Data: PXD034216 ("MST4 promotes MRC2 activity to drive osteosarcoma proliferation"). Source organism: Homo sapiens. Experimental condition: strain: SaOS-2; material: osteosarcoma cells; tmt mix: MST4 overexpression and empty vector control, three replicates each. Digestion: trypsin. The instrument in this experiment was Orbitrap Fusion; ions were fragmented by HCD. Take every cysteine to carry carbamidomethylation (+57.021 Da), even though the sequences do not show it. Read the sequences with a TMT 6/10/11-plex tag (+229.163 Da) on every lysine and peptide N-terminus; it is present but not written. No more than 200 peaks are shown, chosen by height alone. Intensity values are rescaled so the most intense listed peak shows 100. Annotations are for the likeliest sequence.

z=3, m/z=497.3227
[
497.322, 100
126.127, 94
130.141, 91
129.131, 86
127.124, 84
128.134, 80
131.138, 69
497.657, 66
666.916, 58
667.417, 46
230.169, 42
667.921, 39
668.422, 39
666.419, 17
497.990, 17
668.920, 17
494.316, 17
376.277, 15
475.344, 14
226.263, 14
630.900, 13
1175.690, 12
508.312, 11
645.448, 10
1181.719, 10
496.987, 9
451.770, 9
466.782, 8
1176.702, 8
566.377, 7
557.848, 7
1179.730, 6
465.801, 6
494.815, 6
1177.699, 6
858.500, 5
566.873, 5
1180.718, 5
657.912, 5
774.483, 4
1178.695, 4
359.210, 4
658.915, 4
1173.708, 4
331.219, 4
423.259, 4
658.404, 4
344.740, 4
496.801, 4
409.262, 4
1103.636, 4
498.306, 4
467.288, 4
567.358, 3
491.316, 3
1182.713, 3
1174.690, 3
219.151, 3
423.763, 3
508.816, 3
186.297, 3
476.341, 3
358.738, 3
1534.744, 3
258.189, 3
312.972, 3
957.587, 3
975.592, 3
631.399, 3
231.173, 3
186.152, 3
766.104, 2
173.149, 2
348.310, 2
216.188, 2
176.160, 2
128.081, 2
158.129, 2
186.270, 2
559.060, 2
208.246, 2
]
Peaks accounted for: 376.277 y1 +K; 475.344 y2 +V; 645.448 y4 +GI; 774.483 y5 +E; 566.377 y6(2+) +K; 359.210 b1 +E; 358.738 b2(2+) +K; 423.259 b3(2+) +E; 451.770 b4(2+) +G; 508.312 b5(2+) +I; 557.848 b6(2+) +V; 331.219 a1; 491.316 p-H2O(3+); 497.322 p(3+); 230.169 tag ion; 126.127 tag reporter; 127.124 tag reporter; 128.134 tag reporter; 129.131 tag reporter; 130.141 tag reporter; 131.138 tag reporter; 231.173 tag ion isotope; 423.763 b3(2+) isotope; 497.657 p(3+) isotope; 497.990 p(3+) 2nd isotope; 508.816 b5(2+) isotope
Likeliest peptide: EKEGIVK
Conf.: confident, 99%
Other possibilities: -
Modified residues: only the fixed ones
Theoretical neutral mass: 1488.9484 Da
Precursor error: -1.4 ppm
Share of listed intensity explained: 65%
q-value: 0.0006
From protein: FACT complex subunit SPT16 (SUPT16H, Q9Y5B9)
Protein positions: 641-647
Species: Homo sapiens
Order not shown by the fragments: none